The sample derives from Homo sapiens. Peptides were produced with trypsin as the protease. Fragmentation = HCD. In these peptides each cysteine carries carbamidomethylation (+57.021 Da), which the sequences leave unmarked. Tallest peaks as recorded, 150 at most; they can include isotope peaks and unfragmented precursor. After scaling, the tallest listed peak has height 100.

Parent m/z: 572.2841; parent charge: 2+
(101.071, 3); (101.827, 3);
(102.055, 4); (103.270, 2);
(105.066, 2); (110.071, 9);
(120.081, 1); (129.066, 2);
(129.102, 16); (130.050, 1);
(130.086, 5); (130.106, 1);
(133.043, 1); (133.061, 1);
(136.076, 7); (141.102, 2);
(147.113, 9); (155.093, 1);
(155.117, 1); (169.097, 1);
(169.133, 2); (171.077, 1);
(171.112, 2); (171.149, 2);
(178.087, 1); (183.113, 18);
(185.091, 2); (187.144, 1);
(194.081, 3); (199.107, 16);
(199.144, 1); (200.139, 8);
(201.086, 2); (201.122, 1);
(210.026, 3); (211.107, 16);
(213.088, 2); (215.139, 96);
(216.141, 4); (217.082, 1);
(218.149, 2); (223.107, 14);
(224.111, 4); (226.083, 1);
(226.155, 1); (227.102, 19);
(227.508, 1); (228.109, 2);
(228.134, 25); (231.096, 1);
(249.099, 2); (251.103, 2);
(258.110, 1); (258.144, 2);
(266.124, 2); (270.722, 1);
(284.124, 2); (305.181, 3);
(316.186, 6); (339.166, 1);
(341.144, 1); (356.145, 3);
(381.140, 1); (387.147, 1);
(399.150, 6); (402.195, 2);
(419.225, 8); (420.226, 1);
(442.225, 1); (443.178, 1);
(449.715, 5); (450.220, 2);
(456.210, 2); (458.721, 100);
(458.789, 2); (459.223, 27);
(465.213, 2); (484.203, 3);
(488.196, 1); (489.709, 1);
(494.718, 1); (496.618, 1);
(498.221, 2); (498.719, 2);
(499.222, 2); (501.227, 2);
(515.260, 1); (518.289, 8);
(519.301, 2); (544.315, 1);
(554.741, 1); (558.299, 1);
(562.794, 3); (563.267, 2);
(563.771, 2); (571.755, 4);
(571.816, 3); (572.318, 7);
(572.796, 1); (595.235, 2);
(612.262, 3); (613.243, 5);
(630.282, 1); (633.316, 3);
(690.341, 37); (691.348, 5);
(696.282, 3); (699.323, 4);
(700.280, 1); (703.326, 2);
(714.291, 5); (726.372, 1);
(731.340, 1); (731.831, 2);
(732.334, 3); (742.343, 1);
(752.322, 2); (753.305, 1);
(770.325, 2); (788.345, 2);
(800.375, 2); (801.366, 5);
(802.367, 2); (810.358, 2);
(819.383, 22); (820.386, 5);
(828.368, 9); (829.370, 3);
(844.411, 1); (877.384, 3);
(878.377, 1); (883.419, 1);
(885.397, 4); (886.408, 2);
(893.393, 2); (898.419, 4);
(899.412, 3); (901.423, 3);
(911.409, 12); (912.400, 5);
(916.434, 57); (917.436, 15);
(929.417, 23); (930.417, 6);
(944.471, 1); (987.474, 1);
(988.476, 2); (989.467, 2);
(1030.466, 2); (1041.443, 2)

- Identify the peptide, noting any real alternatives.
  LNPEGDVNSAK, probability 0.99

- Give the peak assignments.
  m/z 102.055: imm(E)
m/z 129.102: y(1)-H2O
m/z 130.086: y(1)-NH3
m/z 130.106: y(1)-H2O isotope
m/z 147.113: y(1)
m/z 199.107: int(PE-CO)
m/z 200.139: a(2)
m/z 201.122: y(2)-NH3
m/z 211.107: b(2)-NH3
m/z 218.149: y(2)
m/z 227.102: int(PE)
m/z 228.134: b(2)
m/z 284.124: int(PEG)
m/z 305.181: y(3)
m/z 341.144: int(NPE)
m/z 399.150: int(PEGD)
m/z 402.195: y(4)-NH3
m/z 419.225: y(4)
m/z 420.226: y(4) isotope
m/z 449.715: y(9)-H2O++
m/z 450.220: y(9)-H2O++ isotope
m/z 458.721: y(9)++
m/z 459.223: y(9)++ isotope
m/z 498.221: int(PEGDV)
m/z 518.289: y(5)
m/z 612.262: int(PEGDVN)
m/z 633.316: y(6)
m/z 690.341: y(7)
m/z 691.348: y(7) isotope
m/z 801.366: y(8)-H2O
m/z 802.367: y(8)-H2O isotope
m/z 819.383: y(8)
m/z 820.386: y(8) isotope
m/z 898.419: y(9)-H2O
m/z 916.434: y(9)
m/z 917.436: y(9) isotope

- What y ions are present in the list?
  y1, y2, y3, y4, y5, y6, y7, y8 and y9.

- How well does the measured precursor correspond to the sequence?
  The deviation from the calculated m/z of 572.2857 is -2.7 ppm.